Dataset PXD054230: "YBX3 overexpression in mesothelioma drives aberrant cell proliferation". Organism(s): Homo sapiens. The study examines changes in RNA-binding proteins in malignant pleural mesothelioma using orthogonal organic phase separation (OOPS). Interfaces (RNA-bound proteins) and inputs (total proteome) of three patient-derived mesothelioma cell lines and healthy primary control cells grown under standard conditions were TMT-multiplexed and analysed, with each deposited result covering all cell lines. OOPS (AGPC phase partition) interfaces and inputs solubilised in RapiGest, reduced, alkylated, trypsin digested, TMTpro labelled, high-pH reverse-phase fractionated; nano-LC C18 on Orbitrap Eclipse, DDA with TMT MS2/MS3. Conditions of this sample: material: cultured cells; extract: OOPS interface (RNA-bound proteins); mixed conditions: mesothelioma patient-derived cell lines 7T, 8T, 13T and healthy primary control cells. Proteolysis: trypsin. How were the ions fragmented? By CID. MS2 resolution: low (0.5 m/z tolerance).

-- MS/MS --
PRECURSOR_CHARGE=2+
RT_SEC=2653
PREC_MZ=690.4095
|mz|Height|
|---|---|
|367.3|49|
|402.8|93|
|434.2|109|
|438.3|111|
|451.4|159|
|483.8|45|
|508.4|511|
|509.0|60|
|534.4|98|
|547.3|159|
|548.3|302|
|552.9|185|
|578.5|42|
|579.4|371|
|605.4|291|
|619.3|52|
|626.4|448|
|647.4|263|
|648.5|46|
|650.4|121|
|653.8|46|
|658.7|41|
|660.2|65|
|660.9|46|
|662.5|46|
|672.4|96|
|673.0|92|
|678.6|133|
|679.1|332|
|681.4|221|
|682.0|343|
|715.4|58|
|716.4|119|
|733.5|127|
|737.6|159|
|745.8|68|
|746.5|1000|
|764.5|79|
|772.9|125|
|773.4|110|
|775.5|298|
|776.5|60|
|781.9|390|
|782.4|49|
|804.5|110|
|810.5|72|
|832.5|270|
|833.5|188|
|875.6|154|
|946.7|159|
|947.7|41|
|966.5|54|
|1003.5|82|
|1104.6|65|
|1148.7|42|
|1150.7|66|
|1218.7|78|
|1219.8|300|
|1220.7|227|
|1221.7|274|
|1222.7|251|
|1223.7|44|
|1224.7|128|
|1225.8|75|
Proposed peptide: [TMTpro]-ENVQGPK[TMTpro]
Reliability: 99%
Modified residues: a TMTpro tag on the N-terminus and a TMTpro tag on K7
Formula: C48[13C]14H104N12[15N]4O18
Cleavages seen: 4 of 6
Source protein: Laminin subunit alpha-5 (LAMA5, O15230)
Protein positions: 1600-1606
Species: Homo sapiens
Observed mass: 1378.804 Da
Residues whose order the peaks leave open: N2-V3, G5-P6
Fragment assignments: 451.4 [y1], 605.4 [y3], 733.5 [y4], 367.3 [y4 2+], 946.7 [y6], 434.2 [b1], 647.4 [b3], 775.5 [b4], 716.4 [y4-NH3], 619.3 [a3], 804.5 [a5], 548.3 [b2 or y2], 832.5 [y5 or b5], 681.4 [p-H2O 2+], 648.5 [b3 isotope], 776.5 [b4 isotope], 947.7 [y6 isotope]